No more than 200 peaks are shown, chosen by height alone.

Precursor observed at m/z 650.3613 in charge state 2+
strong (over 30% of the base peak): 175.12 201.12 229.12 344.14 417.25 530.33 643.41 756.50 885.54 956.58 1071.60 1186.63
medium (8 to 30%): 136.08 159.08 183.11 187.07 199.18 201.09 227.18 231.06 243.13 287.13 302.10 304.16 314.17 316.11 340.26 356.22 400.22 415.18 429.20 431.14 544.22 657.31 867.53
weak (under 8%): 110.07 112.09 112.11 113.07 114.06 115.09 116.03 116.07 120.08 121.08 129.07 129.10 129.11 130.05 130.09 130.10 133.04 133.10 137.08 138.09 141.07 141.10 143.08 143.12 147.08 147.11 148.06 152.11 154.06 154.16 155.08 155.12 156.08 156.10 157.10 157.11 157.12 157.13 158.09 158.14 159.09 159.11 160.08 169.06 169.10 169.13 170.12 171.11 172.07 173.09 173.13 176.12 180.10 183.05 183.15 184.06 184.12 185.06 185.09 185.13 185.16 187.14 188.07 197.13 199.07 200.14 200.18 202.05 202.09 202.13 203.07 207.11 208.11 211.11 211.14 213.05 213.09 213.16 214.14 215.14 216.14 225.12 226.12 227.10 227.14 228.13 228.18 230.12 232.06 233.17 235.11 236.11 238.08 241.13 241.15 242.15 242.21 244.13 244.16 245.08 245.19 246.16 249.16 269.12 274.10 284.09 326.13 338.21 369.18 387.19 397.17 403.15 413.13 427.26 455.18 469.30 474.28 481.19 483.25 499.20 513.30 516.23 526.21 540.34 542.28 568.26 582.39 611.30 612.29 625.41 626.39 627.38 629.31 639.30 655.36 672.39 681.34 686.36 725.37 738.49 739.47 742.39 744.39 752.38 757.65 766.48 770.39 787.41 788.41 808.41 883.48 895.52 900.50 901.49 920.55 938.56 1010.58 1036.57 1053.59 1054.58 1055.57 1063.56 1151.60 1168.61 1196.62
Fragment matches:
y6: 756.50
y9: 1071.60
y5: 643.41
y10: 1186.63
y1: 175.12
y7: 885.54
y4: 530.33
b3: 344.14
y8: 956.58
a2: 201.12
b2: 229.12
y3: 417.25
internal-DDAE: 431.14
internal-DDA: 302.10
y2: 304.16
b5: 544.22
internal-DAE: 316.11
internal-LL: 227.18
internal-DA: 187.07
internal-AE: 201.09
internal-DD: 231.06
internal-AEL: 314.17
internal-EL: 243.13
internal-LL-CO: 199.18
y2-NH3: 287.13
internal-DAEL: 429.20
internal-DA-CO: 159.08
b6: 657.31
y7-H2O: 867.53
y3-NH3: 400.22
b4: 415.18
internal-ELL: 356.22
internal-LLL: 340.26
y10-H2O: 1168.61
b5-H2O: 526.21
internal-EL-CO: 215.14
a4: 387.19
internal-ELLL: 469.30
y4-NH3: 513.30
y1-NH3: 158.09
internal-AELL: 427.26
b2 iso1: 230.12
a5: 516.23
y1 iso1: 176.12
b4-H2O: 397.17
a2 iso1: 202.13
b7: 770.39
b3-H2O: 326.13
internal-ELL-H2O: 338.21
b6-H2O: 639.30
y9-NH3: 1054.58
immonium R-NH3: 112.09
y1-H2O: 157.11
a6: 629.31
y9-H2O: 1053.59
internal-LL iso1: 228.18
y5-NH3: 626.39
internal-EL-H2O: 225.12
internal-AE-CO: 173.09
internal-DD-CO: 203.07
y6-NH3: 739.47
b7-H2O: 752.38
y8-H2O: 938.56
internal-AE iso1: 202.09
internal-DD iso1: 232.06
internal-DA iso1: 188.07
internal-LL-CO iso1: 200.18
a7: 742.39
b8: 883.48
internal-EL-CO iso1: 216.14
y5-H2O: 625.41
immonium R: 129.11
b2-H2O: 211.11
y6-H2O: 738.49
internal-DA-CO iso1: 160.08
Leading candidate: IDDAELLLIER 99%
Formula: C57H98N14O20
Mass error: -0.1 ppm
Backbone bonds with an ion: 10 of 10
Neutral mass: 1298.708 Da

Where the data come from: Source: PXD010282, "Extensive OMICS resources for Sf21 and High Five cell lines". The study's record names Spodoptera frugiperda and Trichoplusia ni. Sample details: strain: Sf21; material: cells; extract: tryptic peptides, high pH reversed-phase prefractionated; method: MaxQuant Andromeda peak list, HCD FTMS. Proteins were digested with trypsin. Fragment peaks have been charge-reduced to 1+ wherever their charge could be determined.